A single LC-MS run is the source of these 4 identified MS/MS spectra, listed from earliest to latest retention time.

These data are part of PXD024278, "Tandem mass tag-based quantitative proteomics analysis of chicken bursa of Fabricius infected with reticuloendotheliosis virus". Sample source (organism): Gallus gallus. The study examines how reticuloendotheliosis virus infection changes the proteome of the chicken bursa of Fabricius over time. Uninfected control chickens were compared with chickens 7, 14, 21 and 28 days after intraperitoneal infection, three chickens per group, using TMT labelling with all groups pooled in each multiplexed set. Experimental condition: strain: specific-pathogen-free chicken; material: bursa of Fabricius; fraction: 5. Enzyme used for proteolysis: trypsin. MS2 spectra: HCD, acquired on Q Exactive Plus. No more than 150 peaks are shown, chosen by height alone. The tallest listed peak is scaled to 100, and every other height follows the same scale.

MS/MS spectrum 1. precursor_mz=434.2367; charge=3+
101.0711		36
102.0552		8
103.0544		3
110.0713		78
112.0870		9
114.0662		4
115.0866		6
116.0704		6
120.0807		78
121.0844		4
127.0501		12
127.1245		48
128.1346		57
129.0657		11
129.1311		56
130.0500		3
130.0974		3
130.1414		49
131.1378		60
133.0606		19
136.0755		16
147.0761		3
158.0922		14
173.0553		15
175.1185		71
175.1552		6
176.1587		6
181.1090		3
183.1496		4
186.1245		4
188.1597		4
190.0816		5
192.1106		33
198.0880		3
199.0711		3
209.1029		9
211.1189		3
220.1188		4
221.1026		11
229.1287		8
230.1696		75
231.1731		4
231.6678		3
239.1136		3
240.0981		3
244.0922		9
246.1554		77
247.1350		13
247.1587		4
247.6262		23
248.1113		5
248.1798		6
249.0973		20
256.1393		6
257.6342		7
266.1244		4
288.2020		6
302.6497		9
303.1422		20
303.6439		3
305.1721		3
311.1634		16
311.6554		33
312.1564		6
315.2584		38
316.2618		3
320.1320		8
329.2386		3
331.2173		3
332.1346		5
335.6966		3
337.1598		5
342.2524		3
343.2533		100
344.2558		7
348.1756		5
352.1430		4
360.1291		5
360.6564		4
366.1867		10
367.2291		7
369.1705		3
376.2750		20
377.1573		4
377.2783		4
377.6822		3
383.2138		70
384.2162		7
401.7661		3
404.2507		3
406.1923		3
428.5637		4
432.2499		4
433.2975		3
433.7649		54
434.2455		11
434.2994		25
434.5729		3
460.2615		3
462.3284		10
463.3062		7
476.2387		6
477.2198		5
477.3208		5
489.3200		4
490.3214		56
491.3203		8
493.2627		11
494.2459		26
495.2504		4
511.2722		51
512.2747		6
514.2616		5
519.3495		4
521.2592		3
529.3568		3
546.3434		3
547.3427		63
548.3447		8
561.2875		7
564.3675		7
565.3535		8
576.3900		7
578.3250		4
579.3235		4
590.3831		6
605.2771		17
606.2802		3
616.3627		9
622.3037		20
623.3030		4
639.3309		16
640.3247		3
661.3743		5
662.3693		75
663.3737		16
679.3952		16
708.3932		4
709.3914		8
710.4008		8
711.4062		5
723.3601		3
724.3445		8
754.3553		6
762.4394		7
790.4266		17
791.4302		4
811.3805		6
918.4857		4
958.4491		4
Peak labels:
* 175.1185 = y1+ +R
* 246.1554 = y2+ +A
* 383.2138 = y3+ +H
* 192.1106 = y3++
* 511.2722 = y4+ +Q
* 256.1393 = y4++
* 639.3309 = y5+ +Q
* 754.3553 = y6+ +N[Deamidated]
* 377.6822 = y6++
* 811.3805 = y7+ +G
* 406.1923 = y7++
* 958.4491 = y8+ +F
* 343.2533 = b1+ +[TMT6plex]-L
* 490.3214 = b2+ +F
* 547.3427 = b3+ +G
* 662.3693 = b4+ +N[Deamidated]
* 790.4266 = b5+ +Q
* 918.4857 = b6+ +Q
* 158.0922 = y1-NH3+
* 229.1287 = y2-NH3+
* 366.1867 = y3-NH3+
* 493.2627 = y4-H2O+
* 494.2459 = y4-NH3+
* 247.6262 = y4-NH3++
* 622.3037 = y5-NH3+
* 311.6554 = y5-NH3++
* 369.1705 = y6-NH3++
* 315.2584 = a1+
* 462.3284 = a2+
* 519.3495 = a3+
* 428.5637 = prec-NH3+++
* 173.0553 = int. GN[Deamidated]
* 181.1090 = int. HA-CO
* 209.1029 = int. HA
* 244.0922 = int. N[Deamidated]Q
* 266.1244 = int. QH
* 337.1598 = int. QHA
* 101.0711 = imm Q
* 110.0713 = imm H
* 112.0870 = imm R-NH3
* 120.0807 = imm F
* 230.1696 = whole tag
* 127.1245 = reporter
* 128.1346 = reporter
* 129.1311 = reporter
* 130.1414 = reporter
* 131.1378 = reporter
* 121.0844 = imm F 13C
* 231.1731 = whole tag 13C
* 247.1587 = y2+ 13C
* 312.1564 = y5-NH3++ 13C
* 316.2618 = a1+ 13C
* 344.2558 = b1+ 13C
* 384.2162 = y3+ 13C
* 491.3203 = b2+ 13C
* 495.2504 = y4-NH3+ 13C
* 512.2747 = y4+ 13C
* 548.3447 = b3+ 13C
* 623.3030 = y5-NH3+ 13C
* 663.3737 = b4+ 13C
* 791.4302 = b5+ 13C
Interpretation: [TMT6plex]-LFGN[Deamidated]QQHAR, probability 0.99
Elemental formula: C54[13C]4H90N17[15N]O16
Precursor mass error: -0.3 ppm
Measured neutral mass: 1299.688 Da

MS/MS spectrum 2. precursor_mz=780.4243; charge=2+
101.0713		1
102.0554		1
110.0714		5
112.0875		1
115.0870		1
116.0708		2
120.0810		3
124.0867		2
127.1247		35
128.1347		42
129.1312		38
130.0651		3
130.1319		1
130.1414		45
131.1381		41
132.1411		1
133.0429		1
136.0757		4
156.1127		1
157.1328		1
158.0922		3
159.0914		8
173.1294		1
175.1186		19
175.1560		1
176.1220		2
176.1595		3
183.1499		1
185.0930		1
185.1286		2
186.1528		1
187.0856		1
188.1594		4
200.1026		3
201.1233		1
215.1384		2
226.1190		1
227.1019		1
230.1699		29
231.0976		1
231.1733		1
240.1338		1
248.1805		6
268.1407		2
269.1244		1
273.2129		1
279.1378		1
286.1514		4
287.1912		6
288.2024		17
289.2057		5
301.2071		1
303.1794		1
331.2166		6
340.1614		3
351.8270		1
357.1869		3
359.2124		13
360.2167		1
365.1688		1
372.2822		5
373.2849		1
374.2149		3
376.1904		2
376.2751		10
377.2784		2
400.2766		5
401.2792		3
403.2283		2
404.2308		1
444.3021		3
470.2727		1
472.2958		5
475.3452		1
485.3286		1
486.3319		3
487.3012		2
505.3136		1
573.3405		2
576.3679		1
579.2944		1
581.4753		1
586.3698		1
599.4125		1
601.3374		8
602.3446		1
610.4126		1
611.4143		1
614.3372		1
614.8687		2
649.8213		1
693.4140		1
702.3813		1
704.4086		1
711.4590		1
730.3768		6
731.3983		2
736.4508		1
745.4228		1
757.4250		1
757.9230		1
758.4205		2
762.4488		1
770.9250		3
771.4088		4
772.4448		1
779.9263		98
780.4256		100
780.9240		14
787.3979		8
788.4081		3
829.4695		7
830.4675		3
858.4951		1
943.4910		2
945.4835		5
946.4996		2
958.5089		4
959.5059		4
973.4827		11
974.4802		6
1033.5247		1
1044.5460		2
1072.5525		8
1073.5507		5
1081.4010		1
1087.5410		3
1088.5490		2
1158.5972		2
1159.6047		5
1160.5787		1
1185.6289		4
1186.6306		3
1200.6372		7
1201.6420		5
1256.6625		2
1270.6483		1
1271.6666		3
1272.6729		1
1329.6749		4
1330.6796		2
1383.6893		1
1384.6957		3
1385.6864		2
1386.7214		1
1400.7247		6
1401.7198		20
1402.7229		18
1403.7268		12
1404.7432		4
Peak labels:
* 175.1186 = y1+ +R
* 303.1794 = y2+ +Q
* 374.2149 = y3+ +A
* 487.3012 = y4+ +L
* 586.3698 = y5+ +V
* 772.4448 = y6+ +W
* 829.4695 = y7+ +G
* 958.5089 = y8+ +E
* 1087.5410 = y9+ +E
* 1200.6372 = y10+ +L
* 359.2124 = b1+ +[TMT6plex]-E
* 472.2958 = b2+ +L
* 601.3374 = b3+ +E
* 730.3768 = b4+ +E
* 787.3979 = b5+ +G
* 973.4827 = b6+ +W
* 1072.5525 = b7+ +V
* 1185.6289 = b8+ +L
* 1256.6625 = b9+ +A
* 158.0922 = y1-NH3+
* 286.1514 = y2-NH3+
* 357.1869 = y3-NH3+
* 470.2727 = y4-NH3+
* 331.2166 = a1+
* 444.3021 = a2+
* 573.3405 = a3+
* 702.3813 = a4+
* 945.4835 = a6+
* 770.9250 = prec-H2O++
* 771.4088 = prec-NH3++
* 779.9263 = prec++
* 157.1328 = int. LA-CO
* 185.1286 = int. LA
* 200.1026 = int. AQ
* 101.0713 = imm Q
* 102.0554 = imm E
* 112.0875 = imm R-NH3
* 159.0914 = imm W
* 230.1699 = whole tag
* 127.1247 = reporter
* 128.1347 = reporter
* 129.1312 = reporter
* 130.1319 = reporter
* 130.1414 = reporter
* 131.1381 = reporter
* 132.1411 = reporter 13C
* 176.1220 = y1+ 13C
* 231.1733 = whole tag 13C
* 360.2167 = b1+ 13C
* 602.3446 = b3+ 13C
* 780.4256 = prec++ 13C
* 780.9240 = prec++ 13C2
* 788.4081 = b5+ 13C
* 830.4675 = y7+ 13C
* 959.5059 = y8+ 13C
* 974.4802 = b6+ 13C
* 1073.5507 = b7+ 13C
* 1088.5490 = y9+ 13C
* 1186.6306 = b8+ 13C
* 1201.6420 = y10+ 13C
Interpretation: [TMT6plex]-ELEEGWVLAQR at M+1, probability 0.99
Elemental formula: C67[13C]4H112N17[15N]O21
Measured neutral mass: 1558.834 Da (M+1 peak)

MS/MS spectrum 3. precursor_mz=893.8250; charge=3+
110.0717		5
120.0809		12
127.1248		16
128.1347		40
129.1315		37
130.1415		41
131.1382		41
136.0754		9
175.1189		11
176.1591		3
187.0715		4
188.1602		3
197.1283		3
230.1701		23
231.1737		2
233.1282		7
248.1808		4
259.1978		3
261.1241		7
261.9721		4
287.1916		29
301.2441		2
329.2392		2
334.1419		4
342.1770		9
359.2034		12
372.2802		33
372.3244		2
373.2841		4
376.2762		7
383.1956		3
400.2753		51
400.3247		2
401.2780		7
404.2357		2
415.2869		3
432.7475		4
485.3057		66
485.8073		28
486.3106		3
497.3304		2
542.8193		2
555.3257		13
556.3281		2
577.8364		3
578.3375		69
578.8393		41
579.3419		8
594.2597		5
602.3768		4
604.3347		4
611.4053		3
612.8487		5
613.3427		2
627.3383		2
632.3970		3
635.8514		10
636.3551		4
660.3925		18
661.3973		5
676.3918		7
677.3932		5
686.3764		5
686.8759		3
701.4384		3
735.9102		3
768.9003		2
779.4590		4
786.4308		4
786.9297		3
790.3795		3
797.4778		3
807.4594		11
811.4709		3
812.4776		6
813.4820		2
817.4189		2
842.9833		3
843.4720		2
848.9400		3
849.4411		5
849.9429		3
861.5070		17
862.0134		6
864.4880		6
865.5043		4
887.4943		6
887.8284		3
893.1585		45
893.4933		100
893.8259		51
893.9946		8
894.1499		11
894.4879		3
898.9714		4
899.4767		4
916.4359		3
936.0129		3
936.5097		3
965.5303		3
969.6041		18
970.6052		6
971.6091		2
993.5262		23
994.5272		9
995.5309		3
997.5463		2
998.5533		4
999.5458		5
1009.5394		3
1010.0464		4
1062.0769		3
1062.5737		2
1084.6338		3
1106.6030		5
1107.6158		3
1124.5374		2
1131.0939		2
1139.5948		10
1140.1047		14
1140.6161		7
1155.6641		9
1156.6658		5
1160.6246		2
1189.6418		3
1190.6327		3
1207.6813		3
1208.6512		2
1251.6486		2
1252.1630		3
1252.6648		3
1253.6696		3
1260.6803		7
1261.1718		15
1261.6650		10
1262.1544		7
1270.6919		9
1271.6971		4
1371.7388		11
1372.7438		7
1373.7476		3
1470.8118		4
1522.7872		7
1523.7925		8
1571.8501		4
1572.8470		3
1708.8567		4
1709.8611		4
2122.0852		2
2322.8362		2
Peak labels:
* 175.1189 = y1+ +R
* 359.2034 = y3+ +PS
* 555.3257 = y5+ +PV
* 969.6041 = y7+ +GK[TMT6plex]
* 485.3057 = y7++
* 1084.6338 = y8+ +D
* 542.8193 = y8++
* 1155.6641 = y9+ +A
* 578.3375 = y9++
* 1270.6919 = y10+ +N[Deamidated]
* 635.8514 = y10++
* 1371.7388 = y11+ +T
* 686.3764 = y11++
* 1470.8118 = y12+ +V
* 735.9102 = y12++
* 1571.8501 = y13+ +T
* 786.4308 = y13++
* 842.9833 = y14++ +I
* 936.0129 = y16++ +GE
* 1009.5394 = y17++ +F
* 1139.5948 = y19++ +PY
* 287.1916 = b1+ +[TMT6plex]-G
* 400.2753 = b2+ +I
* 497.3304 = b3+ +P
* 660.3925 = b4+ +Y
* 807.4594 = b5+ +F
* 864.4880 = b6+ +G
* 993.5262 = b7+ +E
* 1106.6030 = b8+ +I
* 1522.7872 = b12+
* 1708.8567 = b14+ +AD
* 1062.0769 = b16++ +GK[TMT6plex]
* 1208.6512 = b19++ +PVP
* 342.1770 = y3-NH3+
* 627.3383 = y10-NH3++
* 898.9714 = y15-NH3++
* 1189.6418 = b9-H2O+
* 259.1978 = a1+
* 372.2802 = a2+
* 632.3970 = a4+
* 965.5303 = a7+
* 887.4943 = prec-NH3+++
* 893.1585 = prec+++
* 187.0715 = int. GE
* 197.1283 = int. PV
* 233.1282 = int. PY-CO
* 261.1241 = int. PY
* 334.1419 = int. FGE
* 415.2869 = int. GK[TMT6plex]
* 594.2597 = int. PYFGE
* 611.4053 = int. GK[TMT6plex]PV
* 120.0809 = imm F
* 136.0754 = imm Y
* 230.1701 = whole tag
* 127.1248 = reporter
* 128.1347 = reporter
* 129.1315 = reporter
* 130.1415 = reporter
* 131.1382 = reporter
* 231.1737 = whole tag 13C
* 373.2841 = a2+ 13C
* 401.2780 = b2+ 13C
* 485.8073 = y7++ 13C
* 486.3106 = y7++ 13C2
* 556.3281 = y5+ 13C
* 578.8393 = y9++ 13C
* 579.3419 = y9++ 13C2
* 636.3551 = y10++ 13C
* 661.3973 = b4+ 13C
* 686.8759 = y11++ 13C
* 786.9297 = y13++ 13C
* 887.8284 = prec-NH3+++ 13C
* 893.4933 = prec+++ 13C
* 893.8259 = prec+++ 13C2
* 899.4767 = y15-NH3++ 13C
* 936.5097 = y16++ 13C
* 970.6052 = y7+ 13C
* 971.6091 = y7+ 13C2
* 994.5272 = b7+ 13C
* 995.5309 = b7+ 13C2
* 1010.0464 = y17++ 13C
* 1062.5737 = b16++ 13C
* 1107.6158 = b8+ 13C
* 1140.1047 = y19++ 13C
* 1140.6161 = y19++ 13C2
* 1156.6658 = y9+ 13C
* 1271.6971 = y10+ 13C
* 1372.7438 = y11+ 13C
* 1373.7476 = y11+ 13C2
* 1523.7925 = b12+ 13C
* 1572.8470 = y13+ 13C
* 1709.8611 = b14+ 13C
Interpretation: [TMT6plex]-GIPYFGEITVTN[Deamidated]ADGK[TMT6plex]PVPSR at M+2, probability 0.90
Elemental formula: C116[13C]8H195N27[15N]2O36
Measured neutral mass: 2678.453 Da (M+2 peak)

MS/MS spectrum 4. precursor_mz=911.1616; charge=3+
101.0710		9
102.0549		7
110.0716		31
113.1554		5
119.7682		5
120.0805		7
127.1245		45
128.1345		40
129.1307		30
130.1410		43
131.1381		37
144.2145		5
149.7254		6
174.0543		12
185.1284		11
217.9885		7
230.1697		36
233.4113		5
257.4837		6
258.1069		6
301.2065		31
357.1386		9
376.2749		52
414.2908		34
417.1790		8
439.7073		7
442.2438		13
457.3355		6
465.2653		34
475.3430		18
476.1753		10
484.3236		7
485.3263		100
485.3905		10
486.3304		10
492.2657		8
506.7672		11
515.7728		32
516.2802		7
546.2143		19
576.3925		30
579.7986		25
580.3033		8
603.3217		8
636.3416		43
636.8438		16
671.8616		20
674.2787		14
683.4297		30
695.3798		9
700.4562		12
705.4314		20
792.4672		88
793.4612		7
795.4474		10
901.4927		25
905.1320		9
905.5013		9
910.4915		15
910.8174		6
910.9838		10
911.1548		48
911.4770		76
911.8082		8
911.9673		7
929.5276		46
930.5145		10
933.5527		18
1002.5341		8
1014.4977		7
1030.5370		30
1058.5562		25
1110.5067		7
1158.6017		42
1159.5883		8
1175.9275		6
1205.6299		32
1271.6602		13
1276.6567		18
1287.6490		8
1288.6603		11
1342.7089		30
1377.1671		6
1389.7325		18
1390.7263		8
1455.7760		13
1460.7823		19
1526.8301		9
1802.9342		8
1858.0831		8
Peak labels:
* 376.2749 = y1+ +K[TMT6plex]
* 475.3430 = y2+ +V
* 576.3925 = y3+ +T
* 705.4314 = y4+ +E
* 792.4672 = y5+ +S
* 929.5276 = y6+ +H
* 465.2653 = y6++
* 1058.5562 = y7+ +E
* 1205.6299 = y8+ +F
* 603.3217 = y8++
* 1276.6567 = y9+ +A
* 1389.7325 = y10+ +L
* 695.3798 = y10++
* 1460.7823 = y11+ +A
* 1159.5883 = y18++
* 301.2065 = b1+ +[TMT6plex]-A
* 414.2908 = b2+ +L
* 485.3263 = b3+ +A
* 683.4297 = b5+ +PT
* 901.4927 = b6+ +W[Dioxidation]
* 1030.5370 = b7+ +E
* 1158.6017 = b8+ +Q
* 1271.6602 = b9+ +L
* 1342.7089 = b10+ +A
* 1455.7760 = b11+ +L
* 1526.8301 = b12+ +A
* 1802.9342 = b14+ +FE
* 457.3355 = a3+
* 905.5013 = prec-NH3+++
* 911.1548 = prec+++
* 185.1284 = int. LA
* 258.1069 = int. EQ
* 476.1753 = int. W[Dioxidation]EQ
* 546.2143 = int. PTW[Dioxidation]E
* 674.2787 = int. PTW[Dioxidation]EQ
* 101.0710 = imm Q
* 102.0549 = imm E
* 110.0716 = imm H
* 120.0805 = imm F
* 230.1697 = whole tag
* 127.1245 = reporter
* 128.1345 = reporter
* 129.1307 = reporter
* 130.1410 = reporter
* 131.1381 = reporter
* 486.3304 = b3+ 13C
* 1390.7263 = y10+ 13C
Interpretation: [TMT6plex]-ALAPTW[Dioxidation]EQLALAFEHSETVK[TMT6plex], probability 0.90
Elemental formula: C119[13C]8H197N27[15N]2O37
Precursor mass error: -0.2 ppm
Measured neutral mass: 2730.463 Da